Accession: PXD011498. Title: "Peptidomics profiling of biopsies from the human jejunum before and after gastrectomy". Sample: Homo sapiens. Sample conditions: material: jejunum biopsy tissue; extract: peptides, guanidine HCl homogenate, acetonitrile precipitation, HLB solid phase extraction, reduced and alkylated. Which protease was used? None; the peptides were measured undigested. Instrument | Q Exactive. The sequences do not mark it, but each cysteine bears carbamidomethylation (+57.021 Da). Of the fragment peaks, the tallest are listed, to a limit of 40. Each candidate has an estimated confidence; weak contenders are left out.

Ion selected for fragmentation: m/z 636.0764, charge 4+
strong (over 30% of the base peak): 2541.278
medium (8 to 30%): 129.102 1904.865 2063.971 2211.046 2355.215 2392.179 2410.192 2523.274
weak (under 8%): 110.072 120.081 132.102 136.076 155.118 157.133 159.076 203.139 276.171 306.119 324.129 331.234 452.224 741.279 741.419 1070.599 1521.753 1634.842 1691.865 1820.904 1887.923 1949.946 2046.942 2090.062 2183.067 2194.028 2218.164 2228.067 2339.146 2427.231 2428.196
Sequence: DAHKSEVAHRFKDLGEENFKAL (99%)
Chemical formula: C112H173N33O35; Calculated monoisotopic mass: 2540.2772 Da; Mass error: -0.3 ppm; Intensity explained: 79%; Taxon: Homo sapiens; Order taken from the database: D1-A2, S5-D13
Fragment annotation: 110.072 imm. H | 120.081 imm. F | 132.102 y1 | 159.076 a2 | 203.139 y2 | 276.171 internal FK | 306.119 b3-H2O | 324.129 b3 | 331.234 y3 | 452.224 b4 | 1521.753 b13 | 1634.842 b14 | 1691.865 b15 | 1820.904 b16 | 1949.946 b17 | 2046.942 b18-NH3 | 2063.971 b18 | 2090.062 y18 | 2183.067 a19 | 2194.028 b19-NH3 | 2211.046 b19 | 2218.164 y19 | 2339.146 b20 | 2355.215 y20 | 2392.179 b21-H2O | 2410.192 b21 | 2541.278 precursor